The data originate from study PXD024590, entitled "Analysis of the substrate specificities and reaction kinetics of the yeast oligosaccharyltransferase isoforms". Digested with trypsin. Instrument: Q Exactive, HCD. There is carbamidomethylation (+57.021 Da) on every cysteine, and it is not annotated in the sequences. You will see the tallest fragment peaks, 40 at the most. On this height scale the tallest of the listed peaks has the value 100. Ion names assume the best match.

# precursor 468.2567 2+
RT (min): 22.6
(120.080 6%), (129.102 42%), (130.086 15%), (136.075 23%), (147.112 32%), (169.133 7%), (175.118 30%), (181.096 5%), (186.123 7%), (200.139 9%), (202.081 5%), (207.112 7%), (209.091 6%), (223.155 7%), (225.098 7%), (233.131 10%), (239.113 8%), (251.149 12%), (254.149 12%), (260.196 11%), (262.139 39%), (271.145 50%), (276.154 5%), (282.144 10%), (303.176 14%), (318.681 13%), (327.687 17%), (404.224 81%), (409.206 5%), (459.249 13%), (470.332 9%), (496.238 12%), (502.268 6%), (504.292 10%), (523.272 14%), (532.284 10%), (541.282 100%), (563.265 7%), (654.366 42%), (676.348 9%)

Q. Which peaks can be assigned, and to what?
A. 175.118 y_1+ | 223.155 internal-LH-CO | 239.113 internal-HT | 251.149 internal-LH | 254.149 a_3+ | 262.139 y_4-H2O++ | 271.145 y_4++ | 282.144 b_3+ | 303.176 y_2+ | 318.681 y_5-H2O++ | 327.687 y_5++ | 404.224 y_3+ | 459.249 precursor-H2O++ | 504.292 a_5+ | 523.272 y_4-H2O+ | 532.284 b_5+ | 541.282 y_4+ | 654.366 y_5+

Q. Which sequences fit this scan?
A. [Gln->pyro-Glu]-QAVLHTQR
ID confidence: 99%
Runners-up: none in contention

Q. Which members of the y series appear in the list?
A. y1, y2, y3, y4 and y5.